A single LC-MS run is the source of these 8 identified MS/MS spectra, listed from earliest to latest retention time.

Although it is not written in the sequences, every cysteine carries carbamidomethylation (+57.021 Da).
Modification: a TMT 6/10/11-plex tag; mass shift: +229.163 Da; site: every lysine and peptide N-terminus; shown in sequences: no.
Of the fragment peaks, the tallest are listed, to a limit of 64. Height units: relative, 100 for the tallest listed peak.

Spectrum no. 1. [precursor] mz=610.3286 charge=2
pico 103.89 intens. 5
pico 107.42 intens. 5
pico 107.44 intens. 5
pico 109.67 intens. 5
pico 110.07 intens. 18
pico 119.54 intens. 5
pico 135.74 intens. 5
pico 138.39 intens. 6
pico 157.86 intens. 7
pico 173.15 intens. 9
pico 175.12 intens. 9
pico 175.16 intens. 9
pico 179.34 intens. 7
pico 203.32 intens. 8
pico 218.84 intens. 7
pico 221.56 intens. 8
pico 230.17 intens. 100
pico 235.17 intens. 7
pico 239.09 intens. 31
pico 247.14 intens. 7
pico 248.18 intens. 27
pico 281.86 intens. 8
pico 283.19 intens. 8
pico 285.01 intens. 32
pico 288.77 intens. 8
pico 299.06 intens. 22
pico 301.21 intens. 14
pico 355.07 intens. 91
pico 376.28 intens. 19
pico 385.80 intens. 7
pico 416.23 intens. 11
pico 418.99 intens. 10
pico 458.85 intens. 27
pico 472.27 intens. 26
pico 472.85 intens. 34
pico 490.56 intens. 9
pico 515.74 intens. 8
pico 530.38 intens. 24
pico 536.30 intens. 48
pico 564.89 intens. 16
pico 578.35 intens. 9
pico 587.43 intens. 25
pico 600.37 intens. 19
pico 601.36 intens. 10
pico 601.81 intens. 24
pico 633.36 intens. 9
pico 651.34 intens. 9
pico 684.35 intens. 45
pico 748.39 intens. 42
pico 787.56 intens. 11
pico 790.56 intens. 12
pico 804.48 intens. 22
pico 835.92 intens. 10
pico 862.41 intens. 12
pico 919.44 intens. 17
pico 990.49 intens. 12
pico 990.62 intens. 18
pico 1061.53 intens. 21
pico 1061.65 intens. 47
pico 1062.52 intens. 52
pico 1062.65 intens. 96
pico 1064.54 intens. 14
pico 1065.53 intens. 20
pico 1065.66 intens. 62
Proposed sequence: AGNPDCK, 0.99
Formula: C45[13C]8H88N12[15N]2O16S | Protein's organism: Felis catus | Stretches of unproven order: G2-N3
Ions assigned:
376.28 y1
536.30 y2
651.34 y3
748.39 y4
919.44 y6
301.21 b1
472.27 b3
684.35 b5
601.81 precursor-NH3++
230.17 intact tag

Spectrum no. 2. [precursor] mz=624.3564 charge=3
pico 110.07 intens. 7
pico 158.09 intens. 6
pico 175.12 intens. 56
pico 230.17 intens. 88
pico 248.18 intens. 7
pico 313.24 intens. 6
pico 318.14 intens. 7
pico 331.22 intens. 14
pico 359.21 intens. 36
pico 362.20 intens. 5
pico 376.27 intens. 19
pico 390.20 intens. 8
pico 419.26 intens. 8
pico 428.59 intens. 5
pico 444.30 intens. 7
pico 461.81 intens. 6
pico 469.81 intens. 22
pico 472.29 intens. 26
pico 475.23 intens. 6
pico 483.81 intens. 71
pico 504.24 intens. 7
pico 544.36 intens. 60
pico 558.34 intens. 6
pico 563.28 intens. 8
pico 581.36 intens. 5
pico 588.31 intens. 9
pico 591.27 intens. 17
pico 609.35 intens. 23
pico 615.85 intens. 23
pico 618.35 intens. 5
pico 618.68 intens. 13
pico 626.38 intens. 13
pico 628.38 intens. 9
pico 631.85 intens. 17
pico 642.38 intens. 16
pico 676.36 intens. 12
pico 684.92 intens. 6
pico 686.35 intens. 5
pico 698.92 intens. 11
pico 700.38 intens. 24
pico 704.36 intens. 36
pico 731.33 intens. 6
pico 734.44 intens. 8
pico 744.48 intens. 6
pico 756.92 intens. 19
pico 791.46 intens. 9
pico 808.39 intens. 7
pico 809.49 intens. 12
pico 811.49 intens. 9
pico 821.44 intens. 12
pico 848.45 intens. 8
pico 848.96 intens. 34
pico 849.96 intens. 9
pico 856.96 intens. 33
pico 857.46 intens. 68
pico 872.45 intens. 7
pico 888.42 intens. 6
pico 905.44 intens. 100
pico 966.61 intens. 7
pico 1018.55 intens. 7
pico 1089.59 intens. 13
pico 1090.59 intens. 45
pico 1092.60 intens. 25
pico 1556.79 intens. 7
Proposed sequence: EIHKPGYLANDR, 0.99
Formula: C78[13C]8H137N21[15N]2O23 | Protein's organism: Felis catus | Stretches of unproven order: G6-Y7
Ions assigned:
175.12 y1
475.23 y4
588.31 y5
808.39 y7
905.44 y8
631.85 y9++
700.38 y10++
756.92 y11++
359.21 b1
472.29 b2
609.35 b3
966.61 b4
483.81 b4++
642.38 b7++
698.92 b8++
734.44 b9++
791.46 b10++
848.96 b11++
158.09 y1-NH3
888.42 y8-NH3
331.22 a1
444.30 a2
581.36 a3
618.35 precursor-H2O+++
618.68 precursor-NH3+++
318.14 internal PGY
110.07 Imm-H
230.17 intact tag

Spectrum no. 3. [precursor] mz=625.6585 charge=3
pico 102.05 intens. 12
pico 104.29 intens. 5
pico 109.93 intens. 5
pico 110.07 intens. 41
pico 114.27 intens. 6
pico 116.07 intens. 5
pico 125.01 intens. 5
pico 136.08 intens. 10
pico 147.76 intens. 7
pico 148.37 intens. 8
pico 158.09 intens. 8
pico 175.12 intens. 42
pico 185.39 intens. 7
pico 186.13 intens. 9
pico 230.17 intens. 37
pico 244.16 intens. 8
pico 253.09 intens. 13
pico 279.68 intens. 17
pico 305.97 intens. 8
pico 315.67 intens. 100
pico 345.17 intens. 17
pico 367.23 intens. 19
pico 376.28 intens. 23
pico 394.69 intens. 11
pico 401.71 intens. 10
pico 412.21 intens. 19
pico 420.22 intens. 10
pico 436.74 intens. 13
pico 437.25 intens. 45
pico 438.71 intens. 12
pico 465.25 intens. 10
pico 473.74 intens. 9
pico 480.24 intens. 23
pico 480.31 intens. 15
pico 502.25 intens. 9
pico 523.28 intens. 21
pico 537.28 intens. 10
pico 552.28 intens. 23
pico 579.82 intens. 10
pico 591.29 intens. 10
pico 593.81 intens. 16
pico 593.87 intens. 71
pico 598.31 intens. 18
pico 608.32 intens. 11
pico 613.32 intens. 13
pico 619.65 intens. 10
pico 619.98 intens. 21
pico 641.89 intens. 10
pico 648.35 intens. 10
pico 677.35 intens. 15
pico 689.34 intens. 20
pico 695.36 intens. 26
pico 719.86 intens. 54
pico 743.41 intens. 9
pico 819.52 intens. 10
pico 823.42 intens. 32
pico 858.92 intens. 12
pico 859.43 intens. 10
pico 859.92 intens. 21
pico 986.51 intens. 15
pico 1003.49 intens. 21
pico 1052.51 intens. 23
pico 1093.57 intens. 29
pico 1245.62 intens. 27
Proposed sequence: REDLEGGSLHDYVR, 0.99
Formula: C77[13C]4H128N23[15N]O27 | Protein's organism: Felis catus | Stretches of unproven order: R1-D3, L4-E5, Y12-V13
Ions assigned:
175.12 y1
437.25 y3
552.28 y4
689.34 y5
345.17 y5++
401.71 y6++
473.74 y8++
1003.49 y9
502.25 y9++
1245.62 y11
315.67 b3++
436.74 b5++
465.25 b6++
986.51 b7
537.28 b8++
593.81 b9++
719.86 b11++
158.09 y1-NH3
420.22 y3-NH3
613.32 b3-NH3
619.65 precursor-H2O+++
619.98 precursor-NH3+++
253.09 internal HD
102.05 Imm-E
110.07 Imm-H
136.08 Imm-Y
230.17 intact tag

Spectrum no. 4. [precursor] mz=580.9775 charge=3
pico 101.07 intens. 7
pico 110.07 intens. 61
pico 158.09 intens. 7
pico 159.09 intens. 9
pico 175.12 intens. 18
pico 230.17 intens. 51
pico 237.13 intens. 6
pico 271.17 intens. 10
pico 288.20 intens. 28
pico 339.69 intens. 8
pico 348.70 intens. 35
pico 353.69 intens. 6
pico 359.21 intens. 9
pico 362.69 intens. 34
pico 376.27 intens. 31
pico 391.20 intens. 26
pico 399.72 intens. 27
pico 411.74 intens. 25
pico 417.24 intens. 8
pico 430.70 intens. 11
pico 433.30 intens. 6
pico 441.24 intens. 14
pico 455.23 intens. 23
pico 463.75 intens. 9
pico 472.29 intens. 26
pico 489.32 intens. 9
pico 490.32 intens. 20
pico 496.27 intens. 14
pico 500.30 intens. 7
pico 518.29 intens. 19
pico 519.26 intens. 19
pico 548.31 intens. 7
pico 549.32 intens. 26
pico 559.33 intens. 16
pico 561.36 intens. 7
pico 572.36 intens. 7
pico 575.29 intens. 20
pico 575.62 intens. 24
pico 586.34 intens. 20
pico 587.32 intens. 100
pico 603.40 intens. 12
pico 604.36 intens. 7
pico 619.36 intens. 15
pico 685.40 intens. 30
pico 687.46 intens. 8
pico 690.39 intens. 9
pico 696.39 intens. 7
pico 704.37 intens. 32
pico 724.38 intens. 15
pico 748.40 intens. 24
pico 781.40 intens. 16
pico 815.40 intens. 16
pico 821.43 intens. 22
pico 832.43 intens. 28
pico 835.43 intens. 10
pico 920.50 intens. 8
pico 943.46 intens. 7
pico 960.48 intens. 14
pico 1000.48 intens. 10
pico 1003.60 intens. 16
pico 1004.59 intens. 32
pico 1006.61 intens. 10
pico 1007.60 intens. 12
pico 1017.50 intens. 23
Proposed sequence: ELFESSTNNNK, 0.90
Formula: C69[13C]8H123N17[15N]2O26 | Protein's organism: Felis catus | Stretches of unproven order: S6-N8
Ions assigned:
376.27 y1
490.32 y2
604.36 y3
359.21 b1
472.29 b2
619.36 b3
748.40 b4
835.43 b5
230.17 intact tag
Further peaks fit a co-eluting peptide: LQDVHVMEGQK (3+, m/z 581.33): y3 561.36, b3 586.34, b4 685.40, y4 690.39, y5 821.43, y6 920.50

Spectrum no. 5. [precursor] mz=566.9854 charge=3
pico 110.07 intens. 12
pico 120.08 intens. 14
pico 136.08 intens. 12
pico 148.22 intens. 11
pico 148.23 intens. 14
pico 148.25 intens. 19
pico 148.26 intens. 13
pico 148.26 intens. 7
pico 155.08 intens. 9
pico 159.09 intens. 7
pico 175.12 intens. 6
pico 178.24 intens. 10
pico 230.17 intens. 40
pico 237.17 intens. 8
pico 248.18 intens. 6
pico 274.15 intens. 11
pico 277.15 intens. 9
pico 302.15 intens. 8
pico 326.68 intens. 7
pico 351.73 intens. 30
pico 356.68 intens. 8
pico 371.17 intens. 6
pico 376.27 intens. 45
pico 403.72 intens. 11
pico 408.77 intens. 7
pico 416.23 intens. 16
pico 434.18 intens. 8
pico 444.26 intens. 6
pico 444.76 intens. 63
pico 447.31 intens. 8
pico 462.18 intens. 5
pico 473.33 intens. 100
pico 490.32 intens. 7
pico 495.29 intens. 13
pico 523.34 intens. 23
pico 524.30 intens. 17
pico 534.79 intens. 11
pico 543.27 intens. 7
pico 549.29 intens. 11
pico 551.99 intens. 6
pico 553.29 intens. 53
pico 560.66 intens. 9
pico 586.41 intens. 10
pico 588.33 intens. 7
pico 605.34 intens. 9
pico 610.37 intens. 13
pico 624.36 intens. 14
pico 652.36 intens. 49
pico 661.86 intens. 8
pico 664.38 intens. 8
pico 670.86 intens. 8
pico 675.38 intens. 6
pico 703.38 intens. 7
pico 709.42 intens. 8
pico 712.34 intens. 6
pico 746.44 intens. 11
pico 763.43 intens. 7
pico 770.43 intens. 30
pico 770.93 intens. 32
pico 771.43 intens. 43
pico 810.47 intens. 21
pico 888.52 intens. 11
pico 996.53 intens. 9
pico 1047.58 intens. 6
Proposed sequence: GEHVPGFCLPK, 0.99
Formula: C72[13C]8H125N17[15N]2O19S | Protein's organism: Felis catus | Stretches of unproven order: G1-E2, P5-G6
Ions assigned:
376.27 y1
473.33 y2
237.17 y2++
586.41 y3
746.44 y4
1047.58 y7
524.30 y7++
416.23 b2
553.29 b3
277.15 b3++
652.36 b4
326.68 b4++
403.72 b6++
624.36 a4
302.15 internal PGF
462.18 internal PGFC
110.07 Imm-H
120.08 Imm-F
230.17 intact tag
Further peaks fit a co-eluting peptide: KDADTWFK (3+, m/z 566.67): y2 523.34, y3 709.42, y4 810.47, b4 888.52, y6 996.53

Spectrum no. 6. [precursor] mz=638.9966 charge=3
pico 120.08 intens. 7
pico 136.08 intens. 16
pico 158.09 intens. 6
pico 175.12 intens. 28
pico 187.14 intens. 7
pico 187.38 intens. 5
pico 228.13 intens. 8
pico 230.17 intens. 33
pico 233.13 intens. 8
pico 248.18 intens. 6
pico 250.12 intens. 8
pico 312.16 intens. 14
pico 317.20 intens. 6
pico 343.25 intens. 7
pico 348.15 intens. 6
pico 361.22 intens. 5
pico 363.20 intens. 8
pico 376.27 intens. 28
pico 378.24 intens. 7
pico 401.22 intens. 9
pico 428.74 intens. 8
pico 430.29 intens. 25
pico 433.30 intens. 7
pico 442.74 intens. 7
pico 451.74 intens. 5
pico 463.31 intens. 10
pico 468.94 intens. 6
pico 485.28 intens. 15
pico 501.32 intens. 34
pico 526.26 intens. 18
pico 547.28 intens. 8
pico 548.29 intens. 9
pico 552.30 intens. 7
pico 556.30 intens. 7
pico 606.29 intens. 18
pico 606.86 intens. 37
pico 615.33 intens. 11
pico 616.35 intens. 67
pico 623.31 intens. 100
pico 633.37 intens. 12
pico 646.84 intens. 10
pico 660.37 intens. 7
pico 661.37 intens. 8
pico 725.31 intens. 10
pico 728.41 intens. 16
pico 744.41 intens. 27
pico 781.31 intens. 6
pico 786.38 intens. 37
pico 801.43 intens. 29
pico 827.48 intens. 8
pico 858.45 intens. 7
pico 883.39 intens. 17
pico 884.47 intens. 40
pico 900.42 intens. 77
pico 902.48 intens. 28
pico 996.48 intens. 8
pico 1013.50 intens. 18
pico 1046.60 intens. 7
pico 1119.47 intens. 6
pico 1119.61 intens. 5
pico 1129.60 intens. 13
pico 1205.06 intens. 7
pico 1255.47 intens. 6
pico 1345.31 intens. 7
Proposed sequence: SLADQGTINYPYSTR, 0.99
Formula: C81[13C]4H132N21[15N]O28 | Protein's organism: Felis catus | Stretches of unproven order: S13-T14
Ions assigned:
175.12 y1
363.20 y3
526.26 y4
623.31 y5
312.16 y5++
786.38 y6
900.42 y7
1013.50 y8
317.20 b1
430.29 b2
501.32 b3
616.35 b4
744.41 b5
801.43 b6
902.48 b7
1129.60 b9
158.09 y1-NH3
606.29 y5-NH3
883.39 y7-NH3
996.48 y8-NH3
884.47 b7-H2O
228.13 internal IN
348.15 internal PYS
136.08 Imm-Y
230.17 intact tag

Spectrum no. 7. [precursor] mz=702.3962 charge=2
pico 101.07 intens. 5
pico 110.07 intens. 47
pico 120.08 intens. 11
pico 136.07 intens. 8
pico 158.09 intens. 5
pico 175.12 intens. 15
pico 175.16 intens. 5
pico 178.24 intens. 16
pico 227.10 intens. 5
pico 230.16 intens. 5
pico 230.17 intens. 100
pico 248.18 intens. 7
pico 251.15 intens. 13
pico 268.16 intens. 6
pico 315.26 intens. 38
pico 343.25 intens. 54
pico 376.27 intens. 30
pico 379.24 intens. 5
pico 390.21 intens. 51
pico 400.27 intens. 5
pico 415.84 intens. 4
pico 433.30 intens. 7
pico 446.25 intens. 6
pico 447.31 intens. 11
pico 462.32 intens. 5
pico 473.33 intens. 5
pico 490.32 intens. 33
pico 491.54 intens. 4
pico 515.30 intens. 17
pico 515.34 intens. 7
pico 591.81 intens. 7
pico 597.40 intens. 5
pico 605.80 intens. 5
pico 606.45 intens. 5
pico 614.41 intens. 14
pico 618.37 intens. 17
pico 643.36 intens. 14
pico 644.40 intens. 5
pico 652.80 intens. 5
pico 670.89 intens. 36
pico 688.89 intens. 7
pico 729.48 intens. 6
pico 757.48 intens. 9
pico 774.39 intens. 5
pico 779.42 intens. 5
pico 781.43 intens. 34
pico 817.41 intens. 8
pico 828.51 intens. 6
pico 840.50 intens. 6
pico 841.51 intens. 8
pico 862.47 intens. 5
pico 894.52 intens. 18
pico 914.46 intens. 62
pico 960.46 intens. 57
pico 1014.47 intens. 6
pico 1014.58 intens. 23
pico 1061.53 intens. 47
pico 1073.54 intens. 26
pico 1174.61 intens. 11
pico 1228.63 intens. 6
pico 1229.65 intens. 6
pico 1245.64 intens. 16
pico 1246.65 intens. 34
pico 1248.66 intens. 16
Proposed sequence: IFPGLAADQSR, 0.99
Formula: C60[13C]4H103N16[15N]O18 | Protein's organism: Felis catus | Stretches of unproven order: A7-D8, Q9-S10
Ions assigned:
175.12 y1
390.21 y3
817.41 y8
914.46 y9
1061.53 y10
343.25 b1
490.32 b2
644.40 b4
757.48 b5
828.51 b6
1014.58 b8
158.09 y1-NH3
315.26 a1
462.32 a2
729.48 a5
268.16 internal PGL
101.07 Imm-Q
120.08 Imm-F
230.17 intact tag

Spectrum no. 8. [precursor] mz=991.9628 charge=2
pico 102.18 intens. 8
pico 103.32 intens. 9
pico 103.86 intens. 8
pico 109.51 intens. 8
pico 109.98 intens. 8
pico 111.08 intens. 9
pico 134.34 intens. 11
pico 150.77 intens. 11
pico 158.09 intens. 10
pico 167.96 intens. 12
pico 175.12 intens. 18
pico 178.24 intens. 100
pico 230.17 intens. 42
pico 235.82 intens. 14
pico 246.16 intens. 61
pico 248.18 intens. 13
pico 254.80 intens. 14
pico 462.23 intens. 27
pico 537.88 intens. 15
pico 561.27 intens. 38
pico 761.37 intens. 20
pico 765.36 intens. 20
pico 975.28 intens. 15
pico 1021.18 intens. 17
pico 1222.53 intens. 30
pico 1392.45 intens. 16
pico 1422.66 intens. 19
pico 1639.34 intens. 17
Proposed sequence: SEDFGLNDDLADTDAR, 0.90
Formula: C79[13C]4H128N21[15N]O34 | Stretches of unproven order: S1-D3, F4-G5, L6-D9, L10-D12, T13-D14
Ions assigned:
175.12 y1
246.16 y2
462.23 y4
761.37 y7
1422.66 y13
561.27 b3
765.36 b5
1222.53 b9
158.09 y1-NH3
230.17 intact tag

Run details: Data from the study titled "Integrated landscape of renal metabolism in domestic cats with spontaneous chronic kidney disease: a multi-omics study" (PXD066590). Sample from Felis catus. Sample details: material: kidney cortex. The digesting enzyme was trypsin. The mass spectrometer was Orbitrap Fusion Lumos.